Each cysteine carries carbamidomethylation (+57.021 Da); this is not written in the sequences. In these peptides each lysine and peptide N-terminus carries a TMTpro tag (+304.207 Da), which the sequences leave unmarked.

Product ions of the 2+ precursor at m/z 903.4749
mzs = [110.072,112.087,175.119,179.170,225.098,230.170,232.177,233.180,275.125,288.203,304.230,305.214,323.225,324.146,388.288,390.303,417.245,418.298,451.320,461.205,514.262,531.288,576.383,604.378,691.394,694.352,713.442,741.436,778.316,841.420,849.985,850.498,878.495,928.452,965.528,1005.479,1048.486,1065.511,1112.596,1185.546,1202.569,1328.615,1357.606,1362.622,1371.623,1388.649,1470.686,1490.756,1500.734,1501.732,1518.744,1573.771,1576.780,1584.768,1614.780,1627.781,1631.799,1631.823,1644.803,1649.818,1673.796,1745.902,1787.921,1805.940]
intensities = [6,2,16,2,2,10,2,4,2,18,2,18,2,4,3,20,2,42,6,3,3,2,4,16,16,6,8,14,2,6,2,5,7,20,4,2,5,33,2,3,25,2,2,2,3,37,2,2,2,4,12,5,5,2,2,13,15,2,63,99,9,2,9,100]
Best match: IWHHSFYNELR (99%)
Modifications: only the fixed ones
Chemical formula: C79[13C]7H121N21[15N]2O20
Precursor error: +1.0 ppm
Matched intensity: 61%
Observed mass: 1804.935 Da
Marked peaks:
110.072 imm H
112.087 imm R-NH3
175.119 y1
225.098 internal HS
275.125 internal HH
288.203 y2
305.214 intact tag
324.146 internal WH
390.303 a1
417.245 y3
418.298 b1
461.205 internal WHH
514.262 y4-NH3
531.288 y4
576.383 a2
604.378 b2
694.352 y5
713.442 a3
741.436 b3
841.420 y6
850.498 a4
878.495 b4
928.452 y7
965.528 b5
1048.486 y8-NH3
1065.511 y8
1112.596 b6
1185.546 y9-NH3
1202.569 y9
1371.623 y10-NH3
1388.649 y10
1490.756 a9
1500.734 b9-H2O
1518.744 b9
1631.823 b10
1805.940 precursor

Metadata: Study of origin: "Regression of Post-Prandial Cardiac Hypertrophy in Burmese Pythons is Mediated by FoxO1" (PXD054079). Organism of origin: Python bivittatus. Sample details: material: heart ventricle tissue; mixed: pooled feeding timepoints (TMT multiplex). The digesting enzyme was trypsin. Acquisition instrument: Q Exactive HF-X. The peak lists were processed by MaxQuant, which moves fragments of known charge to their 1+ m/z.